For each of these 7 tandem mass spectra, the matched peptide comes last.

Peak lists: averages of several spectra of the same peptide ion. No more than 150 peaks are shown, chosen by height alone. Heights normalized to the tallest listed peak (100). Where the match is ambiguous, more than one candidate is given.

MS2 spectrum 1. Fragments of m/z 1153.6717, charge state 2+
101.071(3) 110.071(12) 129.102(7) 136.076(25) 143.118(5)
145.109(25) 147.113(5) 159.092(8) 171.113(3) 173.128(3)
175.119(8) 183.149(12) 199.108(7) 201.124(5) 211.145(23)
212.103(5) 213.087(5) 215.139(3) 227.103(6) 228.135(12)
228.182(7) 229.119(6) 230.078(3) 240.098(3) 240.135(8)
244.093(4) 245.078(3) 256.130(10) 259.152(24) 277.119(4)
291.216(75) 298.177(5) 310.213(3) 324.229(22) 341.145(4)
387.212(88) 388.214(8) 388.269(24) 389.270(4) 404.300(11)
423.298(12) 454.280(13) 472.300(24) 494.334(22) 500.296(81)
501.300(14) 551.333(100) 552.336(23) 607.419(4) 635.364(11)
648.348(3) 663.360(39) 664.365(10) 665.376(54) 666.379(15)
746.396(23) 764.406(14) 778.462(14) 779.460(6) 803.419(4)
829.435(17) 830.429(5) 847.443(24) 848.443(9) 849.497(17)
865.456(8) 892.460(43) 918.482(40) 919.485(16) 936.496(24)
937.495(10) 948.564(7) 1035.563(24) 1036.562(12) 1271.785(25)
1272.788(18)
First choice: [iTRAQ4plex]-NQIYTTAVPLIVAINPYK[iTRAQ4plex]
How sure: 0.99
Next best: none found
Formula: C103[13C]6H176N24[15N]2O28
Calculated mass: 2305.3289 Da
Order not shown by the fragments: P9-I11
Assigned peaks: 101.071 imm(Q) | 136.076 imm(Y) | 143.118 int. AV-CO | 145.109 cleaved tag | 171.113 int. AV | 183.149 int. PL-CO | 211.145 int. PL | 212.103 int. NP | 228.135 int. IN | 259.152 b1 | 291.216 y1 | 310.213 int. VPL | 324.229 int. PLI | 387.212 b2 | 388.214 b2 M+1 | 423.298 int. VPLI | 454.280 y2 | 472.300 a3 | 494.334 int. PLIVA | 500.296 b3 | 501.300 b3 M+1 | 551.333 y3 | 552.336 y3 M+1 | 607.419 int. PLIVAI | 635.364 a4 | 648.348 y4-NH3 | 663.360 b4 | 664.365 b4 M+1 | 665.376 y4 | 666.379 y4 M+1 | 746.396 b5-H2O | 764.406 b5 | 778.462 y5 | 779.460 y5 M+1 | 847.443 b6-H2O | 848.443 b6-H2O M+1 | 849.497 y6 | 865.456 b6 | 918.482 b7-H2O | 919.485 b7-H2O M+1 | 936.496 b7 | 937.495 b7 M+1 | 948.564 y7 | 1035.563 b8 | 1036.562 b8 M+1 | 1271.785 y10 | 1272.788 y10 M+1

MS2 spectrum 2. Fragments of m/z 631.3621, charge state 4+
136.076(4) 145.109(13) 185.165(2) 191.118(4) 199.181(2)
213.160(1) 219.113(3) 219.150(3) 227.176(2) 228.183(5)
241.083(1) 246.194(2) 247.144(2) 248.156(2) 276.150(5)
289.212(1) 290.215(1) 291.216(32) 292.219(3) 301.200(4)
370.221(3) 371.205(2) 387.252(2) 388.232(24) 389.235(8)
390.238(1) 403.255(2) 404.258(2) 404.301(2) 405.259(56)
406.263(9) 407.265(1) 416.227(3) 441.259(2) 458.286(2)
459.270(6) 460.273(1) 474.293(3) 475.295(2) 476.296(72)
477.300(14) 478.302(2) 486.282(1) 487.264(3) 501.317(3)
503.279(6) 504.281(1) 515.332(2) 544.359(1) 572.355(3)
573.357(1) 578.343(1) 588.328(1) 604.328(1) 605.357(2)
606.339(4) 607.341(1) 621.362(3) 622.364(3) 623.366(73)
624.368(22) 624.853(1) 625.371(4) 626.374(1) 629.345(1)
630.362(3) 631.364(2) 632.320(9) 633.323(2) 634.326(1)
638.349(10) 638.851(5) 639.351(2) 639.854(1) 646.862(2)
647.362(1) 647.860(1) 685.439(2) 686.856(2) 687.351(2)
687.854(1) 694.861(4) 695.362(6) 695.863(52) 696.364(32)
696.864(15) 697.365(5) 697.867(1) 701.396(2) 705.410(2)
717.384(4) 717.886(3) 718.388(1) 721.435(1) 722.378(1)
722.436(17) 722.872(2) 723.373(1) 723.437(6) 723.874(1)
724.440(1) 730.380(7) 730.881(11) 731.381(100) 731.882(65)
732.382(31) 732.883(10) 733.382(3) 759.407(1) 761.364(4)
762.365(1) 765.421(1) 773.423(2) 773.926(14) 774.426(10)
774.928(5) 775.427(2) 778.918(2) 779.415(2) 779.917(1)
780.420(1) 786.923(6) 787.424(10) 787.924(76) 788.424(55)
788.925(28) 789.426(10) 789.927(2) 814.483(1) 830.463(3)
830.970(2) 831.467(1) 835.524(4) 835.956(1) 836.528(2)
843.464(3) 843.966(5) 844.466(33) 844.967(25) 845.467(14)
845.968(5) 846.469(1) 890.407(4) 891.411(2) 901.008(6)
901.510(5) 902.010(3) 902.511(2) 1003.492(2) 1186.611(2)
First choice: [iTRAQ4plex]-MINEEELK[iTRAQ4plex]DAIILVFANK[iTRAQ4plex]
How sure: 0.99
Next best: none found
Formula: C106[13C]9H192N25[15N]3O32S
Calculated mass: 2521.4191 Da
Order not shown by the fragments: I2-N3
Assigned peaks: 145.109 cleaved tag | 185.165 int. LV-CO | 191.118 int. FA-CO | 199.181 int. II-CO | 213.160 int. LV | 219.113 int. FA | 219.150 int. VF-CO | 227.176 int. II | 247.144 int. VF | 248.156 a1 | 276.150 b1 | 291.216 y1 | 292.219 y1 M+1 | 387.252 y2-H2O | 388.232 y2-NH3 | 389.235 y2-NH3 M+1 | 390.238 y2-NH3 M+2 | 405.259 y2 | 406.263 y2 M+1 | 407.265 y2 M+2 | 458.286 y3-H2O | 459.270 y3-NH3 | 460.273 y3-NH3 M+1 | 476.296 y3 | 477.300 y3 M+1 | 478.302 y3 M+2 | 501.317 int. LK[iTRAQ4plex]D | 503.279 b3 | 504.281 b3 M+1 | 515.332 int. ELK[iTRAQ4plex] | 572.355 int. LK[iTRAQ4plex]DA | 573.357 int. LK[iTRAQ4plex]DA M+1 | 605.357 y4-H2O | 606.339 y4-NH3 | 607.341 y4-NH3 M+1 | 623.366 y4 | 624.368 y4 M+1 | 625.371 y4 M+2 | 626.374 y4 M+3 | 629.345 b8-H2O++ | 630.362 int. ELK[iTRAQ4plex]D | 631.364 precursor++++ | 638.349 b8++ | 638.851 b8++ M+1 | 639.351 b8++ M+2 | 639.854 b8++ M+3 | 686.856 b9-H2O++ | 687.351 b9-NH3++ | 687.854 b9-NH3++ M+1 | 695.863 b9++ | 696.364 b9++ M+1 | 696.864 b9++ M+2 | 697.365 b9++ M+3 | 705.410 y5-NH3 | 722.378 b10-H2O++ | 722.436 y5 | 722.872 b10-NH3++ | 723.373 b10-NH3++ M+1 | 723.437 y5 M+1 | 723.874 b10-NH3++ M+2 | 724.440 y5 M+2 | 731.381 b10++ | 731.882 b10++ M+1 | 732.382 b10++ M+2 | 732.883 b10++ M+3 | 761.364 b5 | 762.365 b5 M+1 | 778.918 b11-H2O++ | 779.415 b11-NH3++ | 779.917 b11-NH3++ M+1 | 780.420 b11-NH3++ M+2 | 787.924 b11++ | 788.424 b11++ M+1 | 788.925 b11++ M+2 | 789.426 b11++ M+3 | 835.524 y6 | 835.956 b12-NH3++ | 836.528 y6 M+1 | 844.466 b12++ | 844.967 b12++ M+1 | 845.467 b12++ M+2 | 845.968 b12++ M+3 | 890.407 b6 | 891.411 b6 M+1 | 901.008 b13++ | 901.510 b13++ M+1 | 902.010 b13++ M+2 | 902.511 b13++ M+3 | 1003.492 b7

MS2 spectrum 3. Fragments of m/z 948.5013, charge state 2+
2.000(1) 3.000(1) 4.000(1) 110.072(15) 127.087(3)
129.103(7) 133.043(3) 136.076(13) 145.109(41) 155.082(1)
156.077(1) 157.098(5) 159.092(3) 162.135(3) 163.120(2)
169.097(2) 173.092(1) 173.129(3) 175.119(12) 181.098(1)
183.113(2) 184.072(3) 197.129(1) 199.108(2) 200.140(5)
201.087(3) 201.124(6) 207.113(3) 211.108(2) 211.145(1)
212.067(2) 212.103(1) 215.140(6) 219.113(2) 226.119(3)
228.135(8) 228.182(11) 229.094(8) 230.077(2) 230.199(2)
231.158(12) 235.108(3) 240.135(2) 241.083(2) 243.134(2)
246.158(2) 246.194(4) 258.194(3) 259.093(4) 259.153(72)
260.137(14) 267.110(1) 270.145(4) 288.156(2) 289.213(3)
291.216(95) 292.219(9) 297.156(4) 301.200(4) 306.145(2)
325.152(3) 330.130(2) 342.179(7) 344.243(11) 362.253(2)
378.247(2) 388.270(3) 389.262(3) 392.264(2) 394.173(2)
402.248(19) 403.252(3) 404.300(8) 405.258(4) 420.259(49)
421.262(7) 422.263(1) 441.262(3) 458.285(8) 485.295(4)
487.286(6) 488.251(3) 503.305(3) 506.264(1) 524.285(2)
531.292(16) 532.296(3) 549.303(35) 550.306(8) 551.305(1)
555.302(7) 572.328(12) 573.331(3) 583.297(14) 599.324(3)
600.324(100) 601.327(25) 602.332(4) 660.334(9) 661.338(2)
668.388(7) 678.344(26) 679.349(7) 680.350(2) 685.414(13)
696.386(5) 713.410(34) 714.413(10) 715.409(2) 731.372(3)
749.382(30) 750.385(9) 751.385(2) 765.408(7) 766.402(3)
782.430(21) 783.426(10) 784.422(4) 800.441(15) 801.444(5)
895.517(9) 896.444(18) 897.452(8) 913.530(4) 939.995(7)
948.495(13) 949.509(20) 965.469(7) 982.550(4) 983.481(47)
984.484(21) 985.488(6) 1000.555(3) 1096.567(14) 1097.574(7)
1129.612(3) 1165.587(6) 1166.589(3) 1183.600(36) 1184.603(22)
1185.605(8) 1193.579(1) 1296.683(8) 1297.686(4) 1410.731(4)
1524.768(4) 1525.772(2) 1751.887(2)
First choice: [iTRAQ4plex]-NLNNISISFAEEEK[iTRAQ4plex]
How sure: 0.99
Next best: none found
Formula: C77[13C]6H134N20[15N]2O28
Calculated mass: 1894.9880 Da
Order not shown by the fragments: none
Assigned peaks: 145.109 cleaved tag | 173.092 int. AE-CO | 173.129 int. IS-CO | 183.113 int. IS-H2O | 200.140 int. LN-CO | 201.087 int. AE | 201.124 int. IS | 207.113 int. SF-CO | 219.113 int. FA | 228.135 int. LN | 229.094 int. NN | 231.158 a1 | 235.108 int. SF | 241.083 int. EE-H2O | 259.093 int. EE | 259.153 b1 | 270.145 int. SIS-H2O | 288.156 int. SIS | 291.216 y1 | 292.219 y1 M+1 | 306.145 int. SFA | 330.130 int. AEE | 342.179 int. LNN | 344.243 a2 | 402.248 y2-H2O | 403.252 y2-H2O M+1 | 420.259 y2 | 421.262 y2 M+1 | 422.263 y2 M+2 | 458.285 a3 | 531.292 y3-H2O | 532.296 y3-H2O M+1 | 549.303 y3 | 550.306 y3 M+1 | 551.305 y3 M+2 | 572.328 a4 | 573.331 a4 M+1 | 583.297 b4-NH3 | 600.324 b4 | 601.327 b4 M+1 | 602.332 b4 M+2 | 660.334 y4-H2O | 661.338 y4-H2O M+1 | 678.344 y4 | 679.349 y4 M+1 | 680.350 y4 M+2 | 685.414 a5 | 696.386 b5-NH3 | 713.410 b5 | 714.413 b5 M+1 | 715.409 b5 M+2 | 731.372 y5-H2O | 749.382 y5 | 750.385 y5 M+1 | 751.385 y5 M+2 | 782.430 b6-H2O | 783.426 b6-H2O M+1 | 784.422 b6-H2O M+2 | 800.441 b6 | 801.444 b6 M+1 | 895.517 b7-H2O | 896.444 y6 | 897.452 y6 M+1 | 913.530 b7 | 939.995 precursor-NH3++ | 948.495 precursor++ | 965.469 y7-H2O | 982.550 b8-H2O | 983.481 y7 | 984.484 y7 M+1 | 985.488 y7 M+2 | 1000.555 b8 | 1096.567 y8 | 1097.574 y8 M+1 | 1129.612 b9-H2O | 1165.587 y9-H2O | 1166.589 y9-H2O M+1 | 1183.600 y9 | 1184.603 y9 M+1 | 1185.605 y9 M+2 | 1296.683 y10 | 1297.686 y10 M+1 | 1410.731 y11 | 1524.768 y12 | 1525.772 y12 M+1

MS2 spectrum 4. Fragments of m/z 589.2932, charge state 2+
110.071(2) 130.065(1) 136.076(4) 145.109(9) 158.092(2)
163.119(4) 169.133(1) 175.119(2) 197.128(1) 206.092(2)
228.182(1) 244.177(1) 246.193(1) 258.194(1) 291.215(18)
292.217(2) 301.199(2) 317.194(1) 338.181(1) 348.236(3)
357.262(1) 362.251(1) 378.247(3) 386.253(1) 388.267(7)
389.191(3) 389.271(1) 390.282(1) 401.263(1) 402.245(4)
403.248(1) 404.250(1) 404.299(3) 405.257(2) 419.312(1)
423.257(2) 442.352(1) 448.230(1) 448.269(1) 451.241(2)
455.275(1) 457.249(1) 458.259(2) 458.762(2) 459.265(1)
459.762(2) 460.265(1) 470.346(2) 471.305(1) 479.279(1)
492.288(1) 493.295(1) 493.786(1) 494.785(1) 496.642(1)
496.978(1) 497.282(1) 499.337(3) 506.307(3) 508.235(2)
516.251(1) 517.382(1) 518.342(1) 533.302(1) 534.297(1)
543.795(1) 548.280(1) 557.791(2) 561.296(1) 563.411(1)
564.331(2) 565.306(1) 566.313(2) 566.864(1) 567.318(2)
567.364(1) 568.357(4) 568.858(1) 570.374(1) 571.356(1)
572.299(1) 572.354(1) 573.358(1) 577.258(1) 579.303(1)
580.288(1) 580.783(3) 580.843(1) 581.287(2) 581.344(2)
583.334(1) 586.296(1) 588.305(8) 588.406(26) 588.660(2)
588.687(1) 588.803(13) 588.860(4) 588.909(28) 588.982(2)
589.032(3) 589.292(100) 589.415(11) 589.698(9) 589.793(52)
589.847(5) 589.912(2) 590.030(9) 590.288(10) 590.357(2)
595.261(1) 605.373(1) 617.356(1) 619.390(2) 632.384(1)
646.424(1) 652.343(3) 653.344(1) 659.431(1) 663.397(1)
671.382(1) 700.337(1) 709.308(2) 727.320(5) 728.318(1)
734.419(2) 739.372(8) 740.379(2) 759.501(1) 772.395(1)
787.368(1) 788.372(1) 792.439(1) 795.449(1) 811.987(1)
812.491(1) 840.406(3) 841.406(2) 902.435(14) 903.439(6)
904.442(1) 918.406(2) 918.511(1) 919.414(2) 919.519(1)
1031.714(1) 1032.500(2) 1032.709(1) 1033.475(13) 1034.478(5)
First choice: [iTRAQ4plex]-MYSSNLYR
How sure: 0.99
Next best: none found
Formula: C49[13C]3H80N13[15N]O15S
Calculated mass: 1176.5719 Da
Order not shown by the fragments: none
Assigned peaks: 136.076 imm(Y) | 145.109 cleaved tag | 158.092 y1-NH3 | 175.119 y1 | 338.181 y2 | 508.235 b3-H2O | 548.280 y4-NH3 | 565.306 y4 | 580.288 precursor-H2O++ | 580.783 precursor-NH3++ | 581.287 precursor-NH3++ M+1 | 589.292 precursor++ | 589.793 precursor++ M+1 | 595.261 b4-H2O | 652.343 y5 | 653.344 y5 M+1 | 709.308 b5-H2O | 727.320 b5 | 728.318 b5 M+1 | 739.372 y6 | 740.379 y6 M+1 | 840.406 b6 | 841.406 b6 M+1 | 902.435 y7 | 903.439 y7 M+1 | 904.442 y7 M+2

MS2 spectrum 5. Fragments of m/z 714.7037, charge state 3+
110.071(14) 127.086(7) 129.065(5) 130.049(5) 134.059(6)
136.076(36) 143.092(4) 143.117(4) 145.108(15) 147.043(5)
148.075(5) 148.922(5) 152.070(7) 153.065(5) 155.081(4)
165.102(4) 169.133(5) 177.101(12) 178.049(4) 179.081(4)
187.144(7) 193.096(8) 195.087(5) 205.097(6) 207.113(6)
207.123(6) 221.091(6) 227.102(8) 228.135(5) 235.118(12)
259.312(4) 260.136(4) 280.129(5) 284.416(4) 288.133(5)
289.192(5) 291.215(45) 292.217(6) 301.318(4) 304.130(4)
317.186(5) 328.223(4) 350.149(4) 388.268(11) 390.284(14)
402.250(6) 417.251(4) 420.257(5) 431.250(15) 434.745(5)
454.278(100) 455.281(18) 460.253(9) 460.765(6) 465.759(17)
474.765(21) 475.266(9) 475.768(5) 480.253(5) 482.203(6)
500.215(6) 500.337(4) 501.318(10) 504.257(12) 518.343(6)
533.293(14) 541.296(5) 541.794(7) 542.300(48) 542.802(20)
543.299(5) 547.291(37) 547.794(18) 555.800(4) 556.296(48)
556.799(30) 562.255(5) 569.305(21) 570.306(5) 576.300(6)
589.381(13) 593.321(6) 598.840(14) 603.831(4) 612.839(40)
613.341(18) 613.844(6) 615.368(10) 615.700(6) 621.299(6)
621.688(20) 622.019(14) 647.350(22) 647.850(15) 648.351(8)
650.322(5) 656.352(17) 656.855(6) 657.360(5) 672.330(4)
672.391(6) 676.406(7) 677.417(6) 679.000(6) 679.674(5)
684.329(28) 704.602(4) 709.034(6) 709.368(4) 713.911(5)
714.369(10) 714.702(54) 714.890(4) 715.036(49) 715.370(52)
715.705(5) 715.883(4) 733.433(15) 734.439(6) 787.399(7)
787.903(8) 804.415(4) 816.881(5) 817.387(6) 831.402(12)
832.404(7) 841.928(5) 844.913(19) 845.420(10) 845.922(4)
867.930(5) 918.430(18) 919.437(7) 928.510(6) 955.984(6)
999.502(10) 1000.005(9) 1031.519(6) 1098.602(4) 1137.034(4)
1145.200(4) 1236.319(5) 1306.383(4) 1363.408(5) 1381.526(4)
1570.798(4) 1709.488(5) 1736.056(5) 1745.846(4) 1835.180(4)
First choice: [iTRAQ4plex]-SVEK[iTRAQ4plex]ESYLSFDDYK[iTRAQ4plex]
How sure: 0.99
Next best: none found
Formula: C89[13C]9H148N19[15N]3O31
Calculated mass: 2141.0894 Da
Order not shown by the fragments: V2-E3, K4-E5
Assigned peaks: 136.076 imm(Y) | 145.108 cleaved tag | 291.215 y1 | 292.217 y1 M+1 | 402.250 int. EK[iTRAQ4plex] | 431.250 b5++ | 454.278 y2 | 455.281 y2 M+1 | 460.253 b3 | 465.759 b6-H2O++ | 474.765 b6++ | 475.266 b6++ M+1 | 475.768 b6++ M+2 | 501.318 int. VEK[iTRAQ4plex] | 547.291 b7-H2O++ | 547.794 b7-H2O++ M+1 | 556.296 b7++ | 556.799 b7++ M+1 | 569.305 y3 | 570.306 y3 M+1 | 603.831 b8-H2O++ | 612.839 b8++ | 613.341 b8++ M+1 | 613.844 b8++ M+2 | 647.350 b9-H2O++ | 647.850 b9-H2O++ M+1 | 648.351 b9-H2O++ M+2 | 656.352 b9++ | 656.855 b9++ M+1 | 657.360 b9++ M+2 | 684.329 y4 | 709.034 precursor-NH3+++ | 709.368 precursor-NH3+++ M+1 | 714.702 precursor+++ | 715.036 precursor+++ M+1 | 715.370 precursor+++ M+2 | 715.705 precursor+++ M+3 | 787.399 b11++ | 787.903 b11++ M+1 | 831.402 y5 | 832.404 y5 M+1 | 841.928 y11++ | 844.913 b12++ | 845.420 b12++ M+1 | 845.922 b12++ M+2 | 918.430 y6 | 919.437 y6 M+1 | 955.984 y13++ | 1031.519 y7

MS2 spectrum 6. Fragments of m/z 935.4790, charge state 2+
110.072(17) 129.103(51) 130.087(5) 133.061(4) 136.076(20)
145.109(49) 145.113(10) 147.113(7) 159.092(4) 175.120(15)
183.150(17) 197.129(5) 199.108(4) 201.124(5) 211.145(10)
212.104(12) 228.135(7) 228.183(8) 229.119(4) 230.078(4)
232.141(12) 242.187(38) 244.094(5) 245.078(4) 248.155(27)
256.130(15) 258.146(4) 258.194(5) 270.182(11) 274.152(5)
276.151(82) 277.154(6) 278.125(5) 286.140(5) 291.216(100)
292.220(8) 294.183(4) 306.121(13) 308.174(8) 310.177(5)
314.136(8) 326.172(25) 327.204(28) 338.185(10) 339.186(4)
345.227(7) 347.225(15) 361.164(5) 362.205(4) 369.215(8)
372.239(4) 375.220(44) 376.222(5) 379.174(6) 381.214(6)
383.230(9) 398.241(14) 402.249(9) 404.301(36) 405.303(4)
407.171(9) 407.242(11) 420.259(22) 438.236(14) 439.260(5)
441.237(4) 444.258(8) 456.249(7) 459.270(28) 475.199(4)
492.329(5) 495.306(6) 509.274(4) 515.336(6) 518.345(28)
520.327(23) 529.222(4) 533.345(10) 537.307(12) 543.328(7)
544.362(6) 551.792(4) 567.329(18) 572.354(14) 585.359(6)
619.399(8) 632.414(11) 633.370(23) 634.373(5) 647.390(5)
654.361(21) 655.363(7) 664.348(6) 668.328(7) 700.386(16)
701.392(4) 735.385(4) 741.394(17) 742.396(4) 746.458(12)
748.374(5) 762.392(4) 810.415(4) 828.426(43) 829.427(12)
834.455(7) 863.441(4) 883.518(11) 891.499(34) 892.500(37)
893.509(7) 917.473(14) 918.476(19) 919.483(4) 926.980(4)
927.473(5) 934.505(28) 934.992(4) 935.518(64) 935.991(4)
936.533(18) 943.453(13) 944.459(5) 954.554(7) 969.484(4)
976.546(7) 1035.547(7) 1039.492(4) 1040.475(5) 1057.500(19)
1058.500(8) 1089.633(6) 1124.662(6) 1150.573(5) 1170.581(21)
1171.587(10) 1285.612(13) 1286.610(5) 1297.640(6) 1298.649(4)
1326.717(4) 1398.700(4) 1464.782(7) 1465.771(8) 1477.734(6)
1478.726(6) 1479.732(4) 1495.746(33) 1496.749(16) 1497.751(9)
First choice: [iTRAQ4plex]-MVPLDLNDSSSFEK[iTRAQ4plex]
How sure: 0.99
Next best: none found
Formula: C76[13C]6H132N18[15N]2O27S
Calculated mass: 1868.9434 Da
Order not shown by the fragments: none
Assigned peaks: 145.109 cleaved tag | 248.155 a1 | 276.151 b1 | 277.154 b1 M+1 | 291.216 y1 | 292.220 y1 M+1 | 326.172 int. PLD | 347.225 a2 | 375.220 b2 | 376.222 b2 M+1 | 402.249 y2-H2O | 420.259 y2 | 439.260 int. PLDL | 456.249 int. LDLN | 567.329 y3 | 585.359 b4 | 654.361 y4 | 655.363 y4 M+1 | 668.328 int. PLDLND | 700.386 b5 | 701.392 b5 M+1 | 741.394 y5 | 742.396 y5 M+1 | 748.374 y12++ | 810.415 y6-H2O | 828.426 y6 | 829.427 y6 M+1 | 943.453 y7 | 944.459 y7 M+1 | 1039.492 y8-H2O | 1040.475 y8-NH3 | 1057.500 y8 | 1058.500 y8 M+1 | 1170.581 y9 | 1171.587 y9 M+1 | 1285.612 y10 | 1286.610 y10 M+1 | 1398.700 y11 | 1477.734 y12-H2O | 1478.726 y12-H2O M+1 | 1479.732 y12-H2O M+2 | 1495.746 y12 | 1496.749 y12 M+1 | 1497.751 y12 M+2

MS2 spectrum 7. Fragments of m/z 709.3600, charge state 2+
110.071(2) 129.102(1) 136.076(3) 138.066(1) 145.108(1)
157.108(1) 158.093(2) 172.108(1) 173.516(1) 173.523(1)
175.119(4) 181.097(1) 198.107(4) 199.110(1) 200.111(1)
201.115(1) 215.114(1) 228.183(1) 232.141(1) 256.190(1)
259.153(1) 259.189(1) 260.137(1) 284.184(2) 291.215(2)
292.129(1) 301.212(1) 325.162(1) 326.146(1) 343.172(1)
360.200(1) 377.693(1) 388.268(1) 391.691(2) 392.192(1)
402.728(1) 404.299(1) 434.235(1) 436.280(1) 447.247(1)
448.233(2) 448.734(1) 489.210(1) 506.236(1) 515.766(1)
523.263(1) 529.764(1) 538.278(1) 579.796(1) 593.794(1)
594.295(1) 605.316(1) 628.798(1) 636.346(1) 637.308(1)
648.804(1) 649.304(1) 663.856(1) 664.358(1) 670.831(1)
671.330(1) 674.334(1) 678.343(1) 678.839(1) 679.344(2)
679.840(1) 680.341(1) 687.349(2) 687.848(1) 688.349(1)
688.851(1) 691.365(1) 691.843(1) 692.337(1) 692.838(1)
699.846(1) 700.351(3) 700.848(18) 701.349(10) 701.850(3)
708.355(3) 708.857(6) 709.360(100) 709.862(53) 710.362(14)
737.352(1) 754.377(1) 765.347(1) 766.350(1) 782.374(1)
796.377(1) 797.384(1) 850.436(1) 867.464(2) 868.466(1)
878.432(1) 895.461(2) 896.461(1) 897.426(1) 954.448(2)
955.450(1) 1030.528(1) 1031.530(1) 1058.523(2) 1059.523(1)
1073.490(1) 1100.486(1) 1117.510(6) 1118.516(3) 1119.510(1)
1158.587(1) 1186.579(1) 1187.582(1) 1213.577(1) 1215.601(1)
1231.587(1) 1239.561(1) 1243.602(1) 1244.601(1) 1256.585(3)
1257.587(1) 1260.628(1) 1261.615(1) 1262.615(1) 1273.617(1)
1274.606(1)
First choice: [iTRAQ4plex]-RYGTC[Carbamidomethyl]IYQGR
How sure: 0.99
Next best: none found
Formula: C58[13C]3H96N19[15N]O17S
Calculated mass: 1416.7054 Da
Order not shown by the fragments: none
Assigned peaks: 136.076 imm(Y) | 145.108 cleaved tag | 157.108 y1-H2O | 158.093 y1-NH3 | 175.119 y1 | 215.114 y2-NH3 | 232.141 y2 | 292.129 int. YQ | 301.212 b1 | 343.172 y3-NH3 | 360.200 y3 | 391.691 b5++ | 392.192 b5++ M+1 | 436.280 a2 | 447.247 b2-NH3 | 448.233 b6++ | 448.734 b6++ M+1 | 506.236 y4-NH3 | 523.263 y4 | 529.764 b7++ | 593.794 b8++ | 594.295 b8++ M+1 | 605.316 b4-NH3 | 636.346 y5 | 700.351 precursor-H2O++ | 700.848 precursor-NH3++ | 701.349 precursor-NH3++ M+1 | 701.850 precursor-NH3++ M+2 | 709.360 precursor++ | 709.862 precursor++ M+1 | 710.362 precursor++ M+2 | 754.377 a5 | 765.347 b5-NH3 | 766.350 b5-NH3 M+1 | 782.374 b5 | 796.377 y6 | 797.384 y6 M+1 | 867.464 a6 | 868.466 a6 M+1 | 878.432 b6-NH3 | 895.461 b6 | 896.461 b6 M+1 | 897.426 y7 | 954.448 y8 | 955.450 y8 M+1 | 1030.528 a7 | 1031.530 a7 M+1 | 1058.523 b7 | 1059.523 b7 M+1 | 1100.486 y9-NH3 | 1117.510 y9 | 1118.516 y9 M+1 | 1119.510 y9 M+2 | 1158.587 a8 | 1186.579 b8 | 1187.582 b8 M+1 | 1215.601 a9 | 1243.602 b9 | 1244.601 b9 M+1

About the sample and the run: organism=Plasmodium falciparum. Fragmentation was done with HCD.